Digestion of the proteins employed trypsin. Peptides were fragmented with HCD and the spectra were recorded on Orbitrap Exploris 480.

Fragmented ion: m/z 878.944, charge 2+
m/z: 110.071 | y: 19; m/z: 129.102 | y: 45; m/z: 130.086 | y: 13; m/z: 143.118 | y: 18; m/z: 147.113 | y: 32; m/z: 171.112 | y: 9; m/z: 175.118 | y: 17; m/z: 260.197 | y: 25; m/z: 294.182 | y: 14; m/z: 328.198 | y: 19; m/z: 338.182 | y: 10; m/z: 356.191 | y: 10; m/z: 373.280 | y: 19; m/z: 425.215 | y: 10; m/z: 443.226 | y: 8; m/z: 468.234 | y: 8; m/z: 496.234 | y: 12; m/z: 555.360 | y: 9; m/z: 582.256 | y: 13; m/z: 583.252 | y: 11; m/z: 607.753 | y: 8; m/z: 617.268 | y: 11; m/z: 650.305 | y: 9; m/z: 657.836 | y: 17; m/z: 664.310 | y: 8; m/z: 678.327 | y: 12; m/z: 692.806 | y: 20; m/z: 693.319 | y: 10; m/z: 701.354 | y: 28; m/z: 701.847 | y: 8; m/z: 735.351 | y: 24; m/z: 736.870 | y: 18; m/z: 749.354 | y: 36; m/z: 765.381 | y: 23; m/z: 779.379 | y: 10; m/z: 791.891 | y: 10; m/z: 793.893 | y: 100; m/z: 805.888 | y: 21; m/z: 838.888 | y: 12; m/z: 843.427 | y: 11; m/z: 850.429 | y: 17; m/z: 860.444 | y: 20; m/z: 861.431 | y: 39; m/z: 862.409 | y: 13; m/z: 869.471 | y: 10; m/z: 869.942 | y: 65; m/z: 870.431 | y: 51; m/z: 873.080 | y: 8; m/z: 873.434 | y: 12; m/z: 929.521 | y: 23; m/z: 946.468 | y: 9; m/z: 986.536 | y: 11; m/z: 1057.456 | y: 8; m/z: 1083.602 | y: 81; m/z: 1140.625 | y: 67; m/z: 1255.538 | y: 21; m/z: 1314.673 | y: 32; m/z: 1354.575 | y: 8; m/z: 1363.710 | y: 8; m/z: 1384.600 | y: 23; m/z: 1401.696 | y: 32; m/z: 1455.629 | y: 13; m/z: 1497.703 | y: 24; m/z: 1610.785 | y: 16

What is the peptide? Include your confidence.
GLGGASC[+71.0371]GPGPMGRDIIK
Assignment confidence: 90%
Other candidates: nothing close

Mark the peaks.
129.102 -> y1-H2O, 130.086 -> y1-NH3, 143.118 -> a2, 147.113 -> y1, 171.112 -> b2, 260.197 -> y2, 328.198 -> a5, 338.182 -> b5-H2O, 356.191 -> b5, 373.280 -> y3, 425.215 -> b6-H2O, 443.226 -> b6, 617.268 -> b7, 657.836 -> y12++, 692.806 -> b15++, 701.354 -> y13++, 736.870 -> y14++, 749.354 -> b16++, 765.381 -> y15++, 793.893 -> y16++, 805.888 -> b17++, 850.429 -> y17++, 869.942 -> precursor-H2O++, 870.431 -> precursor-NH3++, 929.521 -> y8, 986.536 -> y9, 1083.602 -> y10, 1140.625 -> y11, 1314.673 -> y12, 1384.600 -> b15, 1401.696 -> y13, 1497.703 -> b16, 1610.785 -> b17

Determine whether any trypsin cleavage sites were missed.
1, located after R14.

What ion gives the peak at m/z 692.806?
m/z 692.806 is identified as b15++, representing the first 15 residues (GLGGASCGPGPMGRD), charge 2+.

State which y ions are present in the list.
y1, y2, y3, y8, y9, y10, y11, y12, y13, y14, y15, y16 and y17.

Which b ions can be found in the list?
b2, b5, b6, b7, b15, b16 and b17.